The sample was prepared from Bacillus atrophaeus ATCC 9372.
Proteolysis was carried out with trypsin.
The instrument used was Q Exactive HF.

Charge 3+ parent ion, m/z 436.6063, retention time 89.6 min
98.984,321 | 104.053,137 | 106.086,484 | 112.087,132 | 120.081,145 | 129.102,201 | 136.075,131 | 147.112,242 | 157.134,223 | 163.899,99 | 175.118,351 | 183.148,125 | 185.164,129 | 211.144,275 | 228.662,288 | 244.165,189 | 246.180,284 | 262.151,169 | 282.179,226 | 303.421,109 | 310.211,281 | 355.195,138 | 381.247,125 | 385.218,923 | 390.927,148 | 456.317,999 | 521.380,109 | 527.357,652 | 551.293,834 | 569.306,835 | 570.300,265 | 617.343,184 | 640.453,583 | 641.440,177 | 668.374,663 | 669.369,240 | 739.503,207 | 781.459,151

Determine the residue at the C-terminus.
Lysine, i.e. K.

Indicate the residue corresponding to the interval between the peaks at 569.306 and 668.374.
Taking the difference yields 99.068, in agreement with valine (V), residue mass 99.068.

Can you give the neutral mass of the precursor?
The value is 1306.797 Da, the product of (m/z − 1.00728) and 3.

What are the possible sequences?
RIDPSVLAPLVK
P(correct): 99%

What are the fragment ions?
112.087 Imm-R-17 | 129.102 y(1)-18 | 147.112 y(1) | 183.148 int(PL-28) | 211.144 int(PL) | 228.662 y(4)^2 | 246.180 y(2) | 282.179 int(LAP) | 310.211 int(PLV) | 381.247 int(VLAP) | 385.218 b(3) | 456.317 y(4) | 527.357 y(5) | 551.293 b(5)-18 | 569.306 b(5) | 668.374 b(6) | 739.503 y(7) | 781.459 b(7)

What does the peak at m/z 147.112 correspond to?
m/z 147.112 is y(1): the last residue (K), charge 1+.

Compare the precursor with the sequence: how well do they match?
The mass error is -0.2 ppm, as the calculated m/z is 436.6064.

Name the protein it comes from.
inositol-phosphate phosphatase (BATR1942_05110, A0ABM5LVY5), residues 168 to 179.